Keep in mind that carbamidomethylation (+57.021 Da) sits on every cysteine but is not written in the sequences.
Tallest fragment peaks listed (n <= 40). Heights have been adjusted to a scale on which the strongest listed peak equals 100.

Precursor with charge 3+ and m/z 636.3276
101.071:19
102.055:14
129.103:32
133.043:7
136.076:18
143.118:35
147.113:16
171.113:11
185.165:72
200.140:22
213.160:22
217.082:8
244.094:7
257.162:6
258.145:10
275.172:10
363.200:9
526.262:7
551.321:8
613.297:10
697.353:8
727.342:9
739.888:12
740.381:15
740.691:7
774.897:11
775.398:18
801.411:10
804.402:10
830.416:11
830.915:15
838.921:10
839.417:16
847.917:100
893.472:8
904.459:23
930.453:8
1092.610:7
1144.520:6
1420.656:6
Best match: VLSEEEQAKENVYIQK
Match confidence: 0.90
Also possible: none
Modifications: none
Elemental formula: C83H135N21O30
Calculated monoisotopic mass: 1905.9684 Da
Intensity explained: 63%
Cleavages seen: 8 of 15
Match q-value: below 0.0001
Order not fixed by the main ion series: E4-Q7, A8-K9, E10-V12, Y13-I14
Labelled peaks: 147.113 is y1, 275.172 is y2, 551.321 is y4, 893.472 is y7, 1092.610 is y9, 804.402 is y13++, 847.917 is y14++, 904.459 is y15++, 213.160 is b2, 129.103 is y1-H2O, 257.162 is y2-H2O, 258.145 is y2-NH3, 185.165 is a2, 200.140 is internal AK, 217.082 is internal SE, 244.094 is internal EN, 101.071 is imm. Q, 102.055 is imm. E, 136.076 is imm. Y
Apparently also in the isolation window: AVQDTYENAKEAVVGKKEPSTTTNSYSTR (5+, m/z 635.72): 171.113 is b2, 363.200 is y3, 526.262 is y4, 613.297 is y5, 727.342 is y6

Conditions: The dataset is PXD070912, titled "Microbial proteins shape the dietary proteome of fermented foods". Sample conditions: material: tempeh; extract: SDS lysate, S-Trap tryptic peptides. The protein sample was treated with trypsin for digestion. The instrument was Orbitrap Exploris 480, and the fragmentation method was HCD.